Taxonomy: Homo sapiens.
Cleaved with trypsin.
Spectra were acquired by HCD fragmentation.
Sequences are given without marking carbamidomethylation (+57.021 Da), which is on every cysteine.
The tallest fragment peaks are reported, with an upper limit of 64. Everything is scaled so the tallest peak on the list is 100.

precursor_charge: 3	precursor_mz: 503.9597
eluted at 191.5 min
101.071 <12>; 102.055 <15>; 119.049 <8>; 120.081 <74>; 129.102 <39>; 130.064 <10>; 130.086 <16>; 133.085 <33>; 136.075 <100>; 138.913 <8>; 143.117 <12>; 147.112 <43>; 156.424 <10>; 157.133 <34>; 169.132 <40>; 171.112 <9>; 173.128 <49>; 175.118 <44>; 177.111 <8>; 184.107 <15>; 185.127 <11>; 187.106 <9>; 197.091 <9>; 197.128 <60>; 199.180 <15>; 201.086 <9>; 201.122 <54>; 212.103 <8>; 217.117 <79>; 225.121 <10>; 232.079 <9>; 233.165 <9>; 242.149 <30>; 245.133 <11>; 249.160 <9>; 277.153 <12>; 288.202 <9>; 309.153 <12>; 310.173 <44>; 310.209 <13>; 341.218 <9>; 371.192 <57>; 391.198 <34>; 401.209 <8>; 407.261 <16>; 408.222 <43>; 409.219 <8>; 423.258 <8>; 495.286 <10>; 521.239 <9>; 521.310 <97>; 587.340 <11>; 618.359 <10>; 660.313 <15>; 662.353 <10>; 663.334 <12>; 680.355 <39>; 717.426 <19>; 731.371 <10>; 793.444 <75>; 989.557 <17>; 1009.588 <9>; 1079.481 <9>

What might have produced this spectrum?
NPPVIPVLQEIYK (confidence 0.99)

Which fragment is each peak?
101.071 [immonium Q]; 102.055 [immonium E]; 129.102 [y1-H2O]; 130.086 [y1-NH3]; 136.075 [immonium Y]; 147.112 [y1]; 184.107 [a2]; 212.103 [b2]; 309.153 [b3]; 310.173 [y2]; 310.209 [internal PVI]; 341.218 [internal VLQ]; 371.192 [internal LQE]; 391.198 [b4-NH3]; 407.261 [internal PPVI]; 408.222 [b4]; 423.258 [y3]; 495.286 [y8 2+]; 521.310 [b5]; 618.359 [b6]; 662.353 [y5-H2O]; 663.334 [y5-NH3]; 680.355 [y5]; 717.426 [b7]; 793.444 [y6]; 989.557 [y8]